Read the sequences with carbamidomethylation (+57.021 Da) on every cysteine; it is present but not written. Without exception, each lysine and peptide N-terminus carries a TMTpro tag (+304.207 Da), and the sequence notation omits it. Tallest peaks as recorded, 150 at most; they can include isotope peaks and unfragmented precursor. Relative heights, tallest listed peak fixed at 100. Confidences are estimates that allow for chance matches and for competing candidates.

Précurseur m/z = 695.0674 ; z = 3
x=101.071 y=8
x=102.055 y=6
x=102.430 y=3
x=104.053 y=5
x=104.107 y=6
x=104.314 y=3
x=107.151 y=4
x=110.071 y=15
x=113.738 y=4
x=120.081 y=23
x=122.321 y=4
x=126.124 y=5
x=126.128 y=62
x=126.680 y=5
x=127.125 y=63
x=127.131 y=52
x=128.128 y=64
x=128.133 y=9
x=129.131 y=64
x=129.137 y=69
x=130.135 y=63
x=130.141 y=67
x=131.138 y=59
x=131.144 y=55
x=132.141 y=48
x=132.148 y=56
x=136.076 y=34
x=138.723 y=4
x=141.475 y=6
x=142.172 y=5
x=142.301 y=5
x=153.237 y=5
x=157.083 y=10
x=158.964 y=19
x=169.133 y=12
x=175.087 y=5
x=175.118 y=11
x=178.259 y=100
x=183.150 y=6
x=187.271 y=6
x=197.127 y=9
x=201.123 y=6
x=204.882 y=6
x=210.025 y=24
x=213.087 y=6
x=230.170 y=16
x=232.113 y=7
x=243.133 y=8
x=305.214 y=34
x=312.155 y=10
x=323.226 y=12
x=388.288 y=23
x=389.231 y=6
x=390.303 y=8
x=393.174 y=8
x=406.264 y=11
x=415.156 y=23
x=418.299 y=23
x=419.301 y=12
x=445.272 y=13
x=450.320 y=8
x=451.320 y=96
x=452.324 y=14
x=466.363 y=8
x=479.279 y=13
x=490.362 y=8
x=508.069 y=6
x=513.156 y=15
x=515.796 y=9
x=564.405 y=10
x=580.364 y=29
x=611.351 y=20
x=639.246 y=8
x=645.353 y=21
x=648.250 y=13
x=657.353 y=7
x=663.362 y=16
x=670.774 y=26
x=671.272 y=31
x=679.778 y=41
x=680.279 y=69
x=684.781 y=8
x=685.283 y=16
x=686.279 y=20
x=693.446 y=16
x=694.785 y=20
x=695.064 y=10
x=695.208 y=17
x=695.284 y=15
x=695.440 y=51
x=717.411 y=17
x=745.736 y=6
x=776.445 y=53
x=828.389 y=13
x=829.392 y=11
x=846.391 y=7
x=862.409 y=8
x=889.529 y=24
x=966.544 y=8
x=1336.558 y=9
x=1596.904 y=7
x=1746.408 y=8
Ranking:
- SSPSLLIDGDTLEK (high, 99%)
Calculated mass: 2082.1705 Da
Mass error: +4.7 ppm
Intensity explained: 51%
Organism: Mus musculus
Order not fixed by the main ion series: S1-S2, P3-S4, I7-D8, G9-T11
Fragment annotation: 451.320 = y1, 129.137 = reporter ion, 130.141 = reporter ion, 128.128 = reporter ion, 129.131 = reporter ion, 127.125 = reporter ion, 130.135 = reporter ion, 126.128 = reporter ion, 131.138 = reporter ion, 132.148 = reporter ion, 131.144 = reporter ion, 776.445 = b5, 127.131 = reporter ion, 132.141 = reporter ion, 305.214 = tag ion, 580.364 = y2, 889.529 = b6, 645.353 = b4-H2O, 693.446 = y3, 663.362 = b4, 452.324 = y1 13C, 479.279 = b2, 695.064 = prec+++, 128.133 = reporter ion, 966.544 = y6, 102.055 = immonium E, 126.124 = reporter ion

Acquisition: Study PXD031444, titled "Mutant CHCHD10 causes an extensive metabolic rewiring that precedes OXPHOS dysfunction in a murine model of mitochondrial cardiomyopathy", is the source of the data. Taxon: Mus musculus. The sample: material: heart. The digestion used trypsin. The spectra come from Orbitrap Fusion Lumos, and fragmentation was by HCD.